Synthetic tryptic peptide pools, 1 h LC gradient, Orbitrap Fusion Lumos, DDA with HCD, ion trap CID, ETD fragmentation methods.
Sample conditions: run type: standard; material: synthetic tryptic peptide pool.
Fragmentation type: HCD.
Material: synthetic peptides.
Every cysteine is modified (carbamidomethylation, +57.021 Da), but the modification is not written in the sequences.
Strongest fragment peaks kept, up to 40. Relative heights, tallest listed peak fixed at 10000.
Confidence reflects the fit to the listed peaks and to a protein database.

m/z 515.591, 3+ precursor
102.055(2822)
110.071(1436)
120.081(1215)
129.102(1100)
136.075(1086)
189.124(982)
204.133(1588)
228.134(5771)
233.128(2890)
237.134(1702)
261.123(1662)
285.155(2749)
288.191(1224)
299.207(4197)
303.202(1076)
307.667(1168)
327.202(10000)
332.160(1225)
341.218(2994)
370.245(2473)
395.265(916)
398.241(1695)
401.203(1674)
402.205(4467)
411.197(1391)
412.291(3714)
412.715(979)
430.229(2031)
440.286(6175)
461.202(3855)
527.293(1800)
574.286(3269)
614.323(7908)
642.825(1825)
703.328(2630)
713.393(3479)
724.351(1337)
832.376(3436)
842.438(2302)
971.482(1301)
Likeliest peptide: PYAELEEVSSHVGK [0.99]
Mods: none; Intensity explained: 50%; Backbone bonds with an ion: 11 of 13; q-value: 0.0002; Precursor neutral mass: 1543.751 Da; Specificity: one end was not made by the enzyme; Order not shown by the fragments: S10-H11, G13-K14
Ion assignments: y6 (614.323) | b4 (461.202) | y7 (713.393) | b7 (832.376) | b5 (574.286) | a2 (233.128) | immonium E (102.055) | b6 (703.328) | y8 (842.438) | y12++ (642.825) | y5 (527.293) | internal HV (237.134) | b2 (261.123) | y2 (204.133) | immonium H (110.071) | internal VSSH (411.197) | y13++ (724.351) | y9 (971.482) | b3 (332.160) | y6++ (307.667) | y1-H2O (129.102) | immonium Y (136.075) | y3 (303.202) | y8-H2O++ (412.715)